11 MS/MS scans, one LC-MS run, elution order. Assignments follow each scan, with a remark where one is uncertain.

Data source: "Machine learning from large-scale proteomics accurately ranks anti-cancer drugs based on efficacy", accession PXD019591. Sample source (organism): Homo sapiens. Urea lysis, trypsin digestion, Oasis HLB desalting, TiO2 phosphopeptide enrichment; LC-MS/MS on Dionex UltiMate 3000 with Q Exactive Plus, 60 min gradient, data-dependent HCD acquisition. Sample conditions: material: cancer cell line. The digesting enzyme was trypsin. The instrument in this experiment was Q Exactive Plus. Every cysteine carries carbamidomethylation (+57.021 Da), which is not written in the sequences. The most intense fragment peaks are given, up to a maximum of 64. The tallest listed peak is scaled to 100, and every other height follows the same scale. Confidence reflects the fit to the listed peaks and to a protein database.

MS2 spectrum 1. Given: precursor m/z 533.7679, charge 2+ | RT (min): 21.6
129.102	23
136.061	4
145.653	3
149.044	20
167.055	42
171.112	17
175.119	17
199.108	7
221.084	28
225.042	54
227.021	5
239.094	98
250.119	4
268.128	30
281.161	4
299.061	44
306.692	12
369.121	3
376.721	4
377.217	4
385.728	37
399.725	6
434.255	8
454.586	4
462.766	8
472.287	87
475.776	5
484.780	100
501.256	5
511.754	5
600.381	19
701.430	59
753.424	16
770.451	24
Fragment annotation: prec-H3PO4++ 484.78 | y4 472.29 | y6 701.43 | y7-H3PO4++ 385.73 | b3-H3PO4 268.13 | y7-H3PO4 770.45 | y5 600.38 | y1 175.12 | a2 171.11 | y8-H3PO4++ 434.26 | b2 199.11
Candidate peptides: {"TPS(ph)TKPTVR": "98%"}

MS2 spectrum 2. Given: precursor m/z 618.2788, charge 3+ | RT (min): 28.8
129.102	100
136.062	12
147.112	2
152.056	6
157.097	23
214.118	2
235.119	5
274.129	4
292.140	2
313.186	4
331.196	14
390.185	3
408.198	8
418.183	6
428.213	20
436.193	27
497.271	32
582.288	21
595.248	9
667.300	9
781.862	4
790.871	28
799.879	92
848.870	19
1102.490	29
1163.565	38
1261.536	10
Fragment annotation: a2 129.10 | y16-H3PO4++ 799.88 | y11-H3PO4 1163.57 | y5-H3PO4 497.27 | b2 157.10 | y11-H3PO4++ 582.29 | y16++ 848.87 | y3 331.20 | y11 1261.54 | y5 595.25 | internal-PPDTQQ 667.30 | internal-PH 235.12 | y3-H2O 313.19 | internal-GPH 292.14 | b3 214.12 | y1 147.11
Candidate peptides: {"GVGSGPHPPDTQQPS(ph)PSK": "90%"}

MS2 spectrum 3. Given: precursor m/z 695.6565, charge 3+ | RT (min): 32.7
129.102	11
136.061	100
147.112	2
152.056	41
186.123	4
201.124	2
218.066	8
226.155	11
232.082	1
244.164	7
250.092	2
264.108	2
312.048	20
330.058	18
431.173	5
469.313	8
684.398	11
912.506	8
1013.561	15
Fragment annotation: y9 1013.56 | y1-H2O 129.10 | y2-H2O 226.16 | y6 684.40 | y8 912.51 | y4 469.31 | y2 244.16 | b8-H3PO4++ 431.17 | b2 186.12 | y1 147.11
Candidate peptides: {"GKS(ph)ESQM(ox)DITDINTPKPK": "50%", "GKSES(ph)QM(ox)DITDINTPKPK": "40%"}
The site of the modification is ambiguous.

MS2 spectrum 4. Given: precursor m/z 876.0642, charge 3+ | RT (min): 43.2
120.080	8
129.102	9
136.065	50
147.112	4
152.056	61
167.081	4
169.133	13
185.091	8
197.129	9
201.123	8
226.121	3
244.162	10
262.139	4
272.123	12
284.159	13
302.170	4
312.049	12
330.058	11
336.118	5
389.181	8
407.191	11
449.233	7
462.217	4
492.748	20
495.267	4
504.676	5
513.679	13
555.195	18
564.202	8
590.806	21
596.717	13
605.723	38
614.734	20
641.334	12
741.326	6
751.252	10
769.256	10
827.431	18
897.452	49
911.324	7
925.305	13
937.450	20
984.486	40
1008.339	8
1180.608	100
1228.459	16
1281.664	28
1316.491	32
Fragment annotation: y11 1180.61 | y8 897.45 | y9 984.49 | y12 1281.66 | y11++ 590.81 | y9++ 492.75 | b11-H2O++ 614.73 | b11-H2O 1228.46 | internal-PVS 284.16 | internal-PV-CO 169.13 | b9-H2O++ 513.68 | b8-H2O 925.31 | y12++ 641.33 | internal-SPS 272.12 | b6-H2O 751.25 | b6 769.26 | y2 244.16 | y1-H2O 129.10 | internal-PV 197.13 | Imm-F 120.08 | internal-TV 201.12 | internal-SP 185.09 | b10-H2O++ 564.20 | y8++ 449.23 | y1 147.11 | y4 495.27 | internal-TTV 302.17 | internal-SP-H2O 167.08
Candidate peptides: {"HS(ph)SETFSSTTTVTPVSPSFAHNPK": "60%", "HSS(ph)ETFSSTTTVTPVSPSFAHNPK": "20%", "HSSET(ph)FSSTTTVTPVSPSFAHNPK": "5%"}
The site of the modification is ambiguous.

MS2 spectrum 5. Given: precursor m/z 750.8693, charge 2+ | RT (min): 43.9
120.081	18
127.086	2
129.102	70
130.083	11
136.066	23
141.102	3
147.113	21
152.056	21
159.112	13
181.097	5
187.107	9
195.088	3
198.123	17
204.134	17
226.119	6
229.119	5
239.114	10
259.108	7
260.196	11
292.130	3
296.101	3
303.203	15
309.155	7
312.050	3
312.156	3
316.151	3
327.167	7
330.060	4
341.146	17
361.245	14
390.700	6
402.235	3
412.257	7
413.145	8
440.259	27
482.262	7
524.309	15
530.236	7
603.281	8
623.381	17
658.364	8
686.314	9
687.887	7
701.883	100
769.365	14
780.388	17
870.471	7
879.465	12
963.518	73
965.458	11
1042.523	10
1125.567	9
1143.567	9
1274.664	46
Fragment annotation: prec-H3PO4++ 701.88 | y8 963.52 | y1-H2O 129.10 | y11-H3PO4 1274.66 | y1 147.11 | b2-H3PO4 198.12 | y5 623.38 | b7-H3PO4 780.39 | internal-PQD 341.15 | y4 524.31 | y3 361.25 | b8-H3PO4 879.47 | y2 260.20 | b9-H3PO4 1042.52 | b10-H3PO4 1143.57 | internal-PQDVY 603.28 | b3-H3PO4 327.17 | y8++ 482.26 | b7-H3PO4++ 390.70 | internal-PQ 226.12 | b2 296.10
Candidate peptides: {"KS(ph)ELPQDVYTIK": "99%"}

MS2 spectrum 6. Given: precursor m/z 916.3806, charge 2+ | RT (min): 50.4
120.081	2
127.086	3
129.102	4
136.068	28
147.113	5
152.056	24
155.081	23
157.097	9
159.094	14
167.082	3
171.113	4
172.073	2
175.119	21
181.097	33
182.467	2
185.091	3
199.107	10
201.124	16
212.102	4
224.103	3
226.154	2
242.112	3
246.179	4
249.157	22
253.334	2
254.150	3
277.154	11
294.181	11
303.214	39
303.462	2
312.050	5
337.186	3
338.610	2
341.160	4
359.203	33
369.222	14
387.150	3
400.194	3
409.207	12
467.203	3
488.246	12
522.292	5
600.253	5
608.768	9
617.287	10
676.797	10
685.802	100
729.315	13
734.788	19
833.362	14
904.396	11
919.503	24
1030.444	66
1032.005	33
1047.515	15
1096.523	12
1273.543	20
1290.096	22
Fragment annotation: y13-H3PO4++ 685.80 | y10-H3PO4 1030.44 | y3 359.20 | internal-PG 155.08 | a2 249.16 | y1 175.12 | y12-H3PO4 1273.54 | y13++ 734.79 | internal-LS 201.12 | Imm-W 159.09 | y7 833.36 | y4 488.25 | y8 904.40 | b2 277.15 | y5 617.29 | y11-H3PO4++ 608.77 | internal-SP-CO 157.10 | internal-PGW 341.16 | internal-PG-CO 127.09 | internal-SPG-H2O 224.10 | internal-SP 185.09 | internal-SP-H2O 167.08 | internal-SPG 242.11
Candidate peptides: {"YLSPGWGS(ph)ASEEEPSR": "99%"}

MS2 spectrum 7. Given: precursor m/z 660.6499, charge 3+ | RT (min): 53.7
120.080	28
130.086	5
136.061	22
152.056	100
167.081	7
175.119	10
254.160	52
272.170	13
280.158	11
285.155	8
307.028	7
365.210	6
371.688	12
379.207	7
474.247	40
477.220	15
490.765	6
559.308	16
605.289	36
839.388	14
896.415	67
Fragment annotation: y8 896.42 | b2 254.16 | y4 474.25 | y5 605.29 | Imm-F 120.08 | b5-H3PO4 559.31 | b9-H2O++ 477.22 | y7 839.39 | y2 272.17 | b5-H3PO4++ 280.16 | y1 175.12 | b7-H3PO4++ 365.21
Candidate peptides: {"RPHS(ph)VIGGSLGSFMAMPR": "98%"}

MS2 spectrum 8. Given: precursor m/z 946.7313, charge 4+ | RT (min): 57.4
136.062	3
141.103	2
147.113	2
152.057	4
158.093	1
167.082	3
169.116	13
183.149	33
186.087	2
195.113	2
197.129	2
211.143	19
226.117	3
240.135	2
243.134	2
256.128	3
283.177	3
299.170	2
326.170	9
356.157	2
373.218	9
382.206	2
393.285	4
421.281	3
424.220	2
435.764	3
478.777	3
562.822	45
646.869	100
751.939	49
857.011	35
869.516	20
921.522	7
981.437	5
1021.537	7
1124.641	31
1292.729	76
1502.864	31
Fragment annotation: y13++ 646.87 | y13 1292.73 | y15++ 751.94 | y11++ 562.82 | y17++ 857.01 | internal-PL-CO 183.15 | y11 1124.64 | y15 1502.86 | y8 869.52 | internal-PL 211.14 | internal-PLD 326.17 | y18++ 921.52 | b10-H3PO4 981.44 | internal-PIPI 421.28 | y9++ 478.78 | internal-PSA 256.13 | internal-PVGQ 382.21 | internal-LE 243.13 | internal-GQL 299.17 | internal-PV 197.13 | internal-PAPAS 424.22 | internal-GQ 186.09 | y1 147.11 | internal-APA 240.14 | b4 356.16 | internal-GQ-CO 158.09
Candidate peptides: {"GSNPLDGRDS(ph)PSAGGPVGQLEPIPIPAPASPGTRPTLK": "75%", "GSNPLDGRDSPS(ph)AGGPVGQLEPIPIPAPASPGTRPTLK": "5%", "other": "20%"}
The site of the modification is ambiguous.

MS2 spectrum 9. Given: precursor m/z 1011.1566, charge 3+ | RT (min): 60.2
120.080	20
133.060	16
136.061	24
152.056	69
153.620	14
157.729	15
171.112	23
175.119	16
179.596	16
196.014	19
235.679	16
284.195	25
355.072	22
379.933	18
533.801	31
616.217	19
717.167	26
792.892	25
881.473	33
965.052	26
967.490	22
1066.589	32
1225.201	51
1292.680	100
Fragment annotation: y13 1292.68 | y17-H3PO4++ 881.47 | y11 1066.59 | y11++ 533.80 | b3 284.20 | b2 171.11 | y19-H3PO4++ 967.49 | y1 175.12
Candidate peptides: {"GLLASDLNTDGDMRVT(ph)PEPGAGPTQGLLR": "90%"}

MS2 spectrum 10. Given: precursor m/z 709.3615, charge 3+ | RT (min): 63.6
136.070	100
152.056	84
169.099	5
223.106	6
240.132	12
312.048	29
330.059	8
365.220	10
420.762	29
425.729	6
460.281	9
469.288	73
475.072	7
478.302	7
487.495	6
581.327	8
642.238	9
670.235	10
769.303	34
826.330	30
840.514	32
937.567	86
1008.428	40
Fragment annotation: y9 937.57 | y9++ 469.29 | b9-H2O 1008.43 | b6 769.30 | y8 840.51 | b7 826.33 | y8++ 420.76 | b5 670.24 | internal-PPAV 365.22 | a5 642.24 | internal-PAVIEA 581.33 | internal-PPAVI 478.30
Candidate peptides: {"RTS(ph)NMVGLSYPPAVIEALK": "60%", "RT(ph)SNMVGLSYPPAVIEALK": "30%"}
The site of the modification is ambiguous.

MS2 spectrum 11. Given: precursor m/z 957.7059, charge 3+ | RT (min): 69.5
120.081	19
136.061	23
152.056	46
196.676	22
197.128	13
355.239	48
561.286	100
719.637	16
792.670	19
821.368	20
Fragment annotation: y5 561.29 | y7 821.37
Candidate peptides: {"(ac)-MMNNS(ph)GYSDAGLGLGDETDEMPSTEK": "15%", "(ac)-MMNNSGY(ph)SDAGLGLGDETDEMPSTEK": "15%", "(ac)-MMNNSGYS(ph)DAGLGLGDETDEMPSTEK": "15%", "(ac)-MMNNSGYSDAGLGLGDET(ph)DEMPSTEK": "10%", "other": "45%"}
The site of the modification is ambiguous.